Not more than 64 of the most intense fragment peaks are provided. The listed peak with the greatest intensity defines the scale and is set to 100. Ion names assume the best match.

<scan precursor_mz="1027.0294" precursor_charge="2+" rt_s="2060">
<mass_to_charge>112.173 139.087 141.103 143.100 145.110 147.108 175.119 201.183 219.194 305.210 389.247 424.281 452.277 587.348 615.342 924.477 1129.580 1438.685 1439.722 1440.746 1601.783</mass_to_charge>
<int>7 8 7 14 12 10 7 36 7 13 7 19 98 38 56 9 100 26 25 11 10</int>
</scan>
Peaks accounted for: 1129.580 (y10); 452.277 (b1); 615.342 (b2); 587.348 (a2); 424.281 (a1); 305.210 (cleaved tag); 1601.783 (y14); 924.477 (b5); 175.119 (y1); 389.247 (y3)
Proposed peptide: [+304.2054]-FYPPDPAQLSEDITR
Confidence in the match: very likely
Monoisotopic mass: 2052.0471 Da; Mass error: -1.4 ppm; Share of listed intensity explained: 68%; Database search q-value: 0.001; Observed mass: 2052.044 Da

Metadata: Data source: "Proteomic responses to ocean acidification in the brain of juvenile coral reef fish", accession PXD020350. The sample analysed here came from Acanthochromis polyacanthus. Proteolysis was carried out with trypsin. Measurements were performed with Q Exactive HF as the instrument.